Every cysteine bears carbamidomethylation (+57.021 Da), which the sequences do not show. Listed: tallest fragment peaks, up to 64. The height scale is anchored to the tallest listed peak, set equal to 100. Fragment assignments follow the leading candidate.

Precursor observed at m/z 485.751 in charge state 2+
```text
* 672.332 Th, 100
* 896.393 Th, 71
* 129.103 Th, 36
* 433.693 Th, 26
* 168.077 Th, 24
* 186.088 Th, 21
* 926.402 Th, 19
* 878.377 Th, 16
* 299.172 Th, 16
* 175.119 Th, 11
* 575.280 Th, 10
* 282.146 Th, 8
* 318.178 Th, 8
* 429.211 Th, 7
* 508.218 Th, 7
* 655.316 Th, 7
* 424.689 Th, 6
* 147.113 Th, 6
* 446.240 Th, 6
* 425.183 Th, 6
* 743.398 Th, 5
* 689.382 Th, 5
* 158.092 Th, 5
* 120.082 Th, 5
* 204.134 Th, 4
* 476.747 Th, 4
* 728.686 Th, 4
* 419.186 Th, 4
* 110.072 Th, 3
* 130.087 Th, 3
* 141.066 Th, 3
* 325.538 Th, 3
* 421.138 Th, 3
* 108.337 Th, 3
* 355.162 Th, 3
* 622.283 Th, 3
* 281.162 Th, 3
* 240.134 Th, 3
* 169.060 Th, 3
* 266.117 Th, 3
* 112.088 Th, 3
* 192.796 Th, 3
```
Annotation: 672.33 y6, 129.10 y1-18, 168.08 b2-18, 186.09 b2, 299.17 b3, 575.28 y5, 282.15 b3-17, 318.18 y3, 429.21 y4-17, 147.11 y1, 446.24 y4, 158.09 a2, 204.13 y2, 476.75 precursor-18^2, 130.09 y1-17, 355.16 int PEQ, 281.16 b3-18, 169.06 b2-17
Best candidate: QGLPEQNGK 99%
Modifications: none; Molecular formula: C40H67N13O15; Calculated mass: 969.4880 Da; Share of listed intensity explained: 55%; Cleavages seen: 7 of 8; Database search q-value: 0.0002; Residues the ladder does not order: Q1-G2

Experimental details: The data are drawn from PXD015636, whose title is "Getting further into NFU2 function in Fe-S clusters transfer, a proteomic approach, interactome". Species: Arabidopsis thaliana. Sample conditions: material: aerial tissues of seedlings; time: 2 weeks old; extract: anti-GFP co-immunoprecipitation after formaldehyde crosslinking. The digestion used trypsin. MS/MS acquired on Q Exactive. Multiply charged fragments may be listed at their singly charged m/z, since the data were charge-deconvoluted.